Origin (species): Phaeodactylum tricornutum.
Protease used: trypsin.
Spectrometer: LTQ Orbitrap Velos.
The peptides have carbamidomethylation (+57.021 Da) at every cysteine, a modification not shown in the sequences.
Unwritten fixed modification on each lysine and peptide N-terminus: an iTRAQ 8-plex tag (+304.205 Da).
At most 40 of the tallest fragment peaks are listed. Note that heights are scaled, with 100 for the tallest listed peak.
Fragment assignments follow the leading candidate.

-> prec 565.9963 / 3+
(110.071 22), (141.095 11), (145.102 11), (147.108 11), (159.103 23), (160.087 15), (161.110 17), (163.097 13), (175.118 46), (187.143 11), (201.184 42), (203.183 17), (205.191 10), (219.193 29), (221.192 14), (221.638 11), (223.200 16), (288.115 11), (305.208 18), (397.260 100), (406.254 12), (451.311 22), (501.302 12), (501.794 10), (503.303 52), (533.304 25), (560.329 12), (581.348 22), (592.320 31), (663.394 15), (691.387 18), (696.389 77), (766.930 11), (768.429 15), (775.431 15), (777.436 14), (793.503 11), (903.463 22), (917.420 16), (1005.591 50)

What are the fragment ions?
175.118: y1 +R, 793.503: y4 +SVK, 397.260: y4^2+, 1005.591: y6 +PD, 503.303: y6^2+, 581.348: y8^2+ +GV, 406.254: b1 +T, 592.320: b3 +EG, 691.387: b4 +V, 903.463: b6 +PD, 663.394: a4, 305.208: tag ion

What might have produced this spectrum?
TEGVPDSVKR - very strong, 99%

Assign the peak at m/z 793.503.
At m/z 793.503: y4, corresponding to the last 4 residues (SVKR), charge 1+.